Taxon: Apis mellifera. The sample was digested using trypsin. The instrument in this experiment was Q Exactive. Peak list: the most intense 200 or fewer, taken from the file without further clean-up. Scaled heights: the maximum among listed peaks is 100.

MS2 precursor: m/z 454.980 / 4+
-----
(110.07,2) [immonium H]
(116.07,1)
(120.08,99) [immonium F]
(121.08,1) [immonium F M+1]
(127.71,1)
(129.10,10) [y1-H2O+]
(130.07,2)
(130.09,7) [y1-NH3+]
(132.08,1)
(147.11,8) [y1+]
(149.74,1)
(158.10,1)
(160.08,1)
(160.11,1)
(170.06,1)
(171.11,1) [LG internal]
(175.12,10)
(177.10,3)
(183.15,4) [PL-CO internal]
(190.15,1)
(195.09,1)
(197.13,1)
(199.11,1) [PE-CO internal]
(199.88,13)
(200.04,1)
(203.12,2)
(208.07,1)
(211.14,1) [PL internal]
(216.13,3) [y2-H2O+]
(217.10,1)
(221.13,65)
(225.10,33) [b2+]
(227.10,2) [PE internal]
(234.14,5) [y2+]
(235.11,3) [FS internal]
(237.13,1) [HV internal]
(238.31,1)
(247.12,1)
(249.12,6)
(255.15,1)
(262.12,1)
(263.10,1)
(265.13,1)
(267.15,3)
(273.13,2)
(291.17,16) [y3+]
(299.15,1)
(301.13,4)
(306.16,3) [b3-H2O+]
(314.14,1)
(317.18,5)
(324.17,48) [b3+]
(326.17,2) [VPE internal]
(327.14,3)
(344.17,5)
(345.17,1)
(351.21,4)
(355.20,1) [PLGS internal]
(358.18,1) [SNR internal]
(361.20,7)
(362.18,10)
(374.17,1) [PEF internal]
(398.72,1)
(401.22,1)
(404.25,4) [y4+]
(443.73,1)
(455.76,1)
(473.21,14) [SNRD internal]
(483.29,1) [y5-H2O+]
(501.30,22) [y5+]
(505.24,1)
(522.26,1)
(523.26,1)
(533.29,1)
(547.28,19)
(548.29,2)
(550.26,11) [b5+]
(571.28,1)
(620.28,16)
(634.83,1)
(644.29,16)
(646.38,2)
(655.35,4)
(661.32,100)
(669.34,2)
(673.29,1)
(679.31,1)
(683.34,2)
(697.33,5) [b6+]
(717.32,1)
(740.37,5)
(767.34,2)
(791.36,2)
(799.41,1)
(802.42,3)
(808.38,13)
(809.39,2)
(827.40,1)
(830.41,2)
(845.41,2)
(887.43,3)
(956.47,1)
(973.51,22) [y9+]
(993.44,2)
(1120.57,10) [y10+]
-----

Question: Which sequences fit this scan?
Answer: SHVPEFFSNRDPLGSK, 0.99

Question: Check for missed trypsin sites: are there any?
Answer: Yes; the enzyme missed 1, after R10.

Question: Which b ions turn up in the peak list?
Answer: b2, b3, b5 and b6.

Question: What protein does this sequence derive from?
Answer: Uncharacterized protein LOC413056 (LOC413056, A0A7M7MY60), residues 159 to 174.

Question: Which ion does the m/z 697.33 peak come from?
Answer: m/z 697.33 is identified as b6+, representing the first 6 residues (SHVPEF), charge 1+.